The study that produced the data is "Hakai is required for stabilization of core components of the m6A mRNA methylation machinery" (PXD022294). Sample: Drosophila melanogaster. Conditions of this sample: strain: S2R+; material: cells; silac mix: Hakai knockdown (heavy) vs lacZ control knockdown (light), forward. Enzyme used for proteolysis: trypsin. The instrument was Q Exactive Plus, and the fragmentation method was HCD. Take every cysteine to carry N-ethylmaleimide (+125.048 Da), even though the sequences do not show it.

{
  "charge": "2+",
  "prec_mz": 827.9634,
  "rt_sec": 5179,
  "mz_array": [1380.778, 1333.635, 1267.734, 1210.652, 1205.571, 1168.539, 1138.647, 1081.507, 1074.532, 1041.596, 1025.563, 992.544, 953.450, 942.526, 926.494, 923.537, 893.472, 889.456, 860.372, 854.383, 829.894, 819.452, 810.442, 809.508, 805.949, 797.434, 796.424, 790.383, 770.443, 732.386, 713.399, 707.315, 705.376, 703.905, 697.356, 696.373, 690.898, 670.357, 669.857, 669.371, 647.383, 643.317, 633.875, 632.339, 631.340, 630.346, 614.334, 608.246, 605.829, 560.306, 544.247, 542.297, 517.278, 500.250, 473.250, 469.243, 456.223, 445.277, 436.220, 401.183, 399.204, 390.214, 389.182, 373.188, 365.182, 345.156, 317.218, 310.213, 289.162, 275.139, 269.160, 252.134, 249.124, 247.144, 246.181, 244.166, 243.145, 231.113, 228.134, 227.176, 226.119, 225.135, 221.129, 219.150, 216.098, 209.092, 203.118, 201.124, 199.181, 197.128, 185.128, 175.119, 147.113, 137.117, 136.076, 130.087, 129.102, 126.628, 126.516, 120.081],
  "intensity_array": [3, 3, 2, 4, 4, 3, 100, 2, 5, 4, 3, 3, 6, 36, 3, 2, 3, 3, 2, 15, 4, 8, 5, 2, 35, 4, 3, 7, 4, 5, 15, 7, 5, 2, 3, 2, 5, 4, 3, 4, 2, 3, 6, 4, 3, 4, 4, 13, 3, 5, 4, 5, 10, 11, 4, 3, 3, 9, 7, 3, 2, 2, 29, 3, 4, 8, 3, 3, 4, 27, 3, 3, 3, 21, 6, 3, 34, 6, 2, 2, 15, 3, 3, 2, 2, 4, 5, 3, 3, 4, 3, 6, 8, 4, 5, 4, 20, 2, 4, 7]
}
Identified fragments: 1138.65 (y11), 942.53 (y9), 243.15 (internal NK), 389.18 (b3), 275.14 (b2), 247.14 (a2), 129.10 (y1-H2O), 713.40 (b6), 500.25 (b4-NH3), 517.28 (b4), 445.28 (y4), 147.11 (y1), 819.45 (parent-NH3^2+), 120.08 (imm F), 633.88 (y12^2+), 246.18 (y2), 690.90 (y13^2+), 732.39 (y7), 705.38 (b13^2+), 542.30 (y5-H2O), 560.31 (y5), 1210.65 (b11), 670.36 (b12^2+ isotope), 130.09 (y1-NH3), 1041.60 (y10), 614.33 (b5), 197.13 (internal PV), 605.83 (b11^2+), 310.21 (internal VPI), 631.34 (y6), 669.86 (b12^2+), 1380.78 (y13), 317.22 (y3), 923.54 (b8), 696.37 (b6-NH3), 390.21 (internal FNK)
Interpretation: (+26)-TFNKPVPITADQAVK (confidence 0.75)
Observed mass: 1653.912 Da